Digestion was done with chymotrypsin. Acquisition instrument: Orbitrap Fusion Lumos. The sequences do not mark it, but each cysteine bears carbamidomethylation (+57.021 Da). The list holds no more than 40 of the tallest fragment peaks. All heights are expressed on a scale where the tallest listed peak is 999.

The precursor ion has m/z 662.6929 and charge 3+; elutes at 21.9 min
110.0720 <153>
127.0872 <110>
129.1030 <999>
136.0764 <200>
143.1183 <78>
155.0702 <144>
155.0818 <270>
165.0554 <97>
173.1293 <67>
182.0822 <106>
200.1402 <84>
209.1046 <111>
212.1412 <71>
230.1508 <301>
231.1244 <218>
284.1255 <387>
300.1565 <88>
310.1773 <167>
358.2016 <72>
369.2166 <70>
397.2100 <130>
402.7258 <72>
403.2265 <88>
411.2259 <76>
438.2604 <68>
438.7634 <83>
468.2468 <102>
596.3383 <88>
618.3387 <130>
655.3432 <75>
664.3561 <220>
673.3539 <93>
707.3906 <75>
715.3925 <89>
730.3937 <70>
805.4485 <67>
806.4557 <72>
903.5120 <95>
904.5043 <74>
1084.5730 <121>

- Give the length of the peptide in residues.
  It contains 19 residues.

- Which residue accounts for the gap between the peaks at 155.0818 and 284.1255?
  The gap equals 129.0437 and corresponds to glutamate (E), which has a residue mass of 129.0426.

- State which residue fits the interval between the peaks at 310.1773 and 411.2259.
  Gap 101.0486: threonine (T), residue mass 101.0477.

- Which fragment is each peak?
  182.0822 (y1 +Y); 310.1773 (y2 +K); 411.2259 (y3 +T); 155.0818 (b2 +PG); 284.1255 (b3 +E); 397.2100 (b4 +L); 468.2468 (b5 +A); 596.3383 (b6 +K); 402.7258 (b8++ +HA); 903.5120 (b9 +V); 618.3387 (y12-H2O++); 715.3925 (b7-H2O); 358.2016 (b7-H2O++); 127.0872 (a2); 369.2166 (a4); 200.1402 (internal-AK); 209.1046 (internal-HA); 212.1412 (internal-TK-H2O); 230.1508 (internal-TK); 300.1565 (internal-GEL); 110.0720 (imm H); 136.0764 (imm Y)

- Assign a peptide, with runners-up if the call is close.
  PGELAKHAVSEGTKAVTKY, probability 0.99